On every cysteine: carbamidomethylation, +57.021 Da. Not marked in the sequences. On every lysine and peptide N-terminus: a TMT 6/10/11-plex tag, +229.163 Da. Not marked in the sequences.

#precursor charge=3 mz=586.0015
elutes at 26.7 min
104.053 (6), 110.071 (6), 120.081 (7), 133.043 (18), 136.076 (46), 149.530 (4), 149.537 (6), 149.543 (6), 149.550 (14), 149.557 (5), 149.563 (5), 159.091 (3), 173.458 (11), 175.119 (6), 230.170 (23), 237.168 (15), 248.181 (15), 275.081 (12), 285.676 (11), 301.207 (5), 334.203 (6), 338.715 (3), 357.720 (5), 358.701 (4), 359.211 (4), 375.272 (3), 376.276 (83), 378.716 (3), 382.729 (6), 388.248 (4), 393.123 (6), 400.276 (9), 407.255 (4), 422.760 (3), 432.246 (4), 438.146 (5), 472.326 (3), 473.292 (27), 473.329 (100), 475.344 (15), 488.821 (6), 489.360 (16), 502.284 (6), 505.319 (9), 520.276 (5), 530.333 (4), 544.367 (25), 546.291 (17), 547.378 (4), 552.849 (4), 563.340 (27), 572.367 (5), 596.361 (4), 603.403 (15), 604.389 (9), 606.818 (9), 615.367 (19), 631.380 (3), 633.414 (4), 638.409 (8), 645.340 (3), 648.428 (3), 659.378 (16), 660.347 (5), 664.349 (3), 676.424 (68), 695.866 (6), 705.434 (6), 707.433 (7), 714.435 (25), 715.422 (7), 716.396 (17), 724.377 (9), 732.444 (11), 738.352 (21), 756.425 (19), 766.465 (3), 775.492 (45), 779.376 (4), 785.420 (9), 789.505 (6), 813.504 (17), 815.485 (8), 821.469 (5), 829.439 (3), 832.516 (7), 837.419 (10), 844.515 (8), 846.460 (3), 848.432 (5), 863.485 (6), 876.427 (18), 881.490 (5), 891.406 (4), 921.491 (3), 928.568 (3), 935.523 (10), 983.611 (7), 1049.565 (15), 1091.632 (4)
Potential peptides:
  AVYLVCNYAPK [near certain]
Modifications: only the fixed ones; Molecular formula: C76[13C]8H132N16[15N]2O20S; Calculated mass: 1754.9795 Da; Error: +1.8 ppm; Matched intensity: 44%; Cleavages seen: 10 of 10; Protein: Peptidase inhibitor 15 (PI15, O43692); Protein's organism: Homo sapiens; Measured neutral mass: 1754.983 Da
Ion assignments: y2 at 473.33 | y1 at 376.28 | b4 at 676.42 | imm. Y at 136.08 | b5 at 775.49 | b3 at 563.34 | y3 at 544.37 | tag ion at 230.17 | imm. C(cam) at 133.04 | b7 at 1049.57 | y2++ at 237.17 | b6 at 935.52 | b2 at 400.28 | y4 at 707.43 | internal CNY at 438.15 | b1 at 301.21 | y5 at 821.47 | a4 at 648.43

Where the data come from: The origin of the sample is Homo sapiens. Conditions of this sample: material: sperm from semen; clinical group: normal. The proteins were cleaved with trypsin. Fragmentation by HCD; spectra measured on Orbitrap Fusion.